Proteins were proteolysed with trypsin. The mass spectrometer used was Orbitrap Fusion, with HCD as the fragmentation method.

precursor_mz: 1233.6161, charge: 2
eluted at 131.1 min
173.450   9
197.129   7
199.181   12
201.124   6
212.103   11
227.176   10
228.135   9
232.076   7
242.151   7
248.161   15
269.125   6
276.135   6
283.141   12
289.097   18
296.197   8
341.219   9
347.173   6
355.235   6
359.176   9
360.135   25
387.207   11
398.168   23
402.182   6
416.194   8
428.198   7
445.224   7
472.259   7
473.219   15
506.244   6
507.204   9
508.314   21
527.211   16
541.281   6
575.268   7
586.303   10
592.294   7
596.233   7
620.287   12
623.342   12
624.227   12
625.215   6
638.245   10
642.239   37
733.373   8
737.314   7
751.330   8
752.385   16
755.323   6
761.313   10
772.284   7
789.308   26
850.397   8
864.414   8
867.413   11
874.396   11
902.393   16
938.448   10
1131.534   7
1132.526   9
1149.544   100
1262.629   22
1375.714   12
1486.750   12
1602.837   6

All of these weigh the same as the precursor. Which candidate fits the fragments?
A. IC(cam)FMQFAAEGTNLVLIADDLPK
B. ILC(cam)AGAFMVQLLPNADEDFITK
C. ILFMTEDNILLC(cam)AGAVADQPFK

The answer is B, ILC(cam)AGAFMVQLLPNADEDFITK. Matched ions (b and y): 0 for A, 15 for B and 2 for C.

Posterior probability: 90%
What each peak is:
248.161	y2
508.314	y4
623.342	y5
752.385	y6
867.413	y7
938.448	y8
1149.544	y10
1262.629	y11
1375.714	y12
1602.837	y14
227.176	b2
387.207	b3
586.303	b6
733.373	b7
864.414	b8
1131.534	y10-H2O
1132.526	y10-NH3
1486.750	y13-NH3
199.181	a2
212.103	internal-PN
228.135	internal-VQ
232.076	internal-C(cam)A
242.151	internal-QL
276.135	internal-GAF
283.141	internal-PNA
289.097	internal-C(cam)AG
341.219	internal-VQL
347.173	internal-AGAF
355.235	internal-QLL
359.176	internal-MVQ
360.135	internal-C(cam)AGA
398.168	internal-PNAD
402.182	internal-LC(cam)AG
472.259	internal-MVQL
506.244	internal-FMVQ
527.211	internal-PNADE
642.239	internal-PNADED